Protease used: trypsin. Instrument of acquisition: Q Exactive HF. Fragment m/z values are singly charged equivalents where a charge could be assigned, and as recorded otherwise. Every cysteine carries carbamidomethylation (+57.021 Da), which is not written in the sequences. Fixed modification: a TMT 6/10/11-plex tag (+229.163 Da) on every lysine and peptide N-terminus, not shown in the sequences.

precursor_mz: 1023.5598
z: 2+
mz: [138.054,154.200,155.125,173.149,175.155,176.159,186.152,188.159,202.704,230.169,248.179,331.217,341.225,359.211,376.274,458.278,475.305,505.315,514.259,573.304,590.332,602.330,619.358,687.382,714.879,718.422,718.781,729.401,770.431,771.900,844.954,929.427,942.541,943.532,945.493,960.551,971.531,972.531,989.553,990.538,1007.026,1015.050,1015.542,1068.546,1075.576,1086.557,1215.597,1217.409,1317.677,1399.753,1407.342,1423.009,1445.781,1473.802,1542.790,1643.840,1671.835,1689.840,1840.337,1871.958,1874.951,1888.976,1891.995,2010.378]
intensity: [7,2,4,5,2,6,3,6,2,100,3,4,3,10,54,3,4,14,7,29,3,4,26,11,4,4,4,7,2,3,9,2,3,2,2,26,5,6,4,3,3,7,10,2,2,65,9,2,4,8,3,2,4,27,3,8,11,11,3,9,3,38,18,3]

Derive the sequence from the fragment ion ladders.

The precursor's neutral mass is 2045.105 Da, given m/z 1023.5598 and charge 2+.

y series read C-terminus first; origin at water plus a proton (19.018):
y1 376.274: +357.256 = K(+229.16)
y2 505.315: +129.041 = E
y3 619.358: +114.043 = N
y4 718.422: +99.064 = V
y6 960.551: +242.129 = a gap (could be E + L/I, in either order)
y7 1075.576: +115.025 = D
y? 1473.802: +398.226 = a gap that this step does not resolve
Whole peptide (MH+) minus the last y ion: 572.31 = a gap that this step does not resolve

b fragments, read from the N-terminus, starting with one proton (1.007):
b1 359.211: +358.204 = E with the terminal +229.16
b2 458.278: +99.067 = V
b3 573.304: +115.026 = D
b4 729.401: +156.097 = R
b6 971.531: +242.130 = a gap (could be E + L/I, in either order)
b7 1086.557: +115.026 = D
b8 1215.597: +129.040 = E

b 1215.597 plus y 718.422 differs from the neutral mass plus two protons by 113.10 = L/I

Partial sequence: EVDR[gap 242.130]DELVNEK. L = Leu or Ile.

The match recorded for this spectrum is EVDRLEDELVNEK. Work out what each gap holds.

LE weighs 242.127, for the gap of 242.130.
The peptide's calculated mass is 2045.105 Da.

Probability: 0.99
Interpreted peaks: 230.169 -> tag ion, 331.217 -> a1, 359.211 -> b1, 376.274 -> y1, 458.278 -> b2, 505.315 -> y2, 514.259 -> internal DRLE, 573.304 -> b3, 602.330 -> y3-NH3, 619.358 -> y3, 718.422 -> y4, 729.401 -> b4, 942.541 -> y6-H2O, 943.532 -> y6-NH3, 960.551 -> y6, 971.531 -> b6, 1068.546 -> b7-H2O, 1075.576 -> y7, 1086.557 -> b7, 1215.597 -> b8, 1473.802 -> y10